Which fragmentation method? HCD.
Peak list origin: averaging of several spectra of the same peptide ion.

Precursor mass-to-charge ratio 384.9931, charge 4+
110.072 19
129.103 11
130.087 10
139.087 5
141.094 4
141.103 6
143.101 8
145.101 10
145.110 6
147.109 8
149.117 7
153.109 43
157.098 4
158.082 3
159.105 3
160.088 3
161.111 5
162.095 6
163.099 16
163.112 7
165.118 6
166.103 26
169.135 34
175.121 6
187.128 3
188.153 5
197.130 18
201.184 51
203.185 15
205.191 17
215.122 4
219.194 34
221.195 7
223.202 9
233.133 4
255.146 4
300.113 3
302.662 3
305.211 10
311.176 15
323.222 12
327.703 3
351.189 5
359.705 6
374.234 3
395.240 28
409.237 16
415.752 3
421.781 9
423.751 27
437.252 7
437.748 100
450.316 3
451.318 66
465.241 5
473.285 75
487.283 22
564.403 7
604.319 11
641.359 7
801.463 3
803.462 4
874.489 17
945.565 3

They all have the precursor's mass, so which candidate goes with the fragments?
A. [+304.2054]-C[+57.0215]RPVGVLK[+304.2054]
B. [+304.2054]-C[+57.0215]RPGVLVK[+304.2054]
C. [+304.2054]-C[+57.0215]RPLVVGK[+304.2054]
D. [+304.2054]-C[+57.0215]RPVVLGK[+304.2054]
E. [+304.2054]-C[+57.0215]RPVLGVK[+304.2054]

A
Match counts for b and y ions: 9 for A, 6 for B, 4 for C, 5 for D and 5 for E.

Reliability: 0.99
Interpreted peaks: 302.662 is b2-NH3++; 305.211 is intact tag; 311.176 is b2++; 351.189 is b3-NH3++; 359.705 is b3++; 409.237 is b4++; 437.252 is a1+; 437.748 is b5++; 451.318 is y1+; 465.241 is b1+; 487.283 is b6++; 564.403 is y2+; 604.319 is b2-NH3+; 874.489 is b5+